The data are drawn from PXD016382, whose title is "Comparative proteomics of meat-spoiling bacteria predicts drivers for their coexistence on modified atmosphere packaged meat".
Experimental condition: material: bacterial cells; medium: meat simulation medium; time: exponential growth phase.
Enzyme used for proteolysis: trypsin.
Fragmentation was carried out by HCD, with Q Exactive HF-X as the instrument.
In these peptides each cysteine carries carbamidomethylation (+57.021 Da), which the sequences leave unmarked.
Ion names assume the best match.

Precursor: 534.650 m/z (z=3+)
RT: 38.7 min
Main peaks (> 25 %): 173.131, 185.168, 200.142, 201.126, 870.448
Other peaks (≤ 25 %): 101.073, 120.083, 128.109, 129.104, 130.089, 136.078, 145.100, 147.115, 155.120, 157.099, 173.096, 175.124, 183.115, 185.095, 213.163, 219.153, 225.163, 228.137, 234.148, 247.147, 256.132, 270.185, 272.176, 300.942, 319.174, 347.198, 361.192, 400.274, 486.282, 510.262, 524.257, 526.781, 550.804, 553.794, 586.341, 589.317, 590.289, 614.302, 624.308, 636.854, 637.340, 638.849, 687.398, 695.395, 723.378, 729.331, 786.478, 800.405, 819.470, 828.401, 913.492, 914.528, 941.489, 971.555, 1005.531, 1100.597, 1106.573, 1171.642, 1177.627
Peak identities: 147.115 (y1 +K), 819.470 (y7), 1005.531 (y9 +DA), 1106.573 (y10 +T), 553.794 (y10(2+)), 1177.627 (y11 +A), 589.317 (y11(2+)), 638.849 (y12(2+) +V), 695.395 (y13(2+) +I), 213.163 (b2 +LV), 129.104 (y1-H2O), 130.089 (y1-NH3), 185.168 (a2)
Candidate: LVIVATDASENTIKK, 90%
Modified residues: none
Chemical formula: C70H124N18O24
Calculated monoisotopic mass: 1600.9036 Da
Matched intensity: 17%
Backbone bonds with an ion: 7 of 14
Observed mass: 1600.928 Da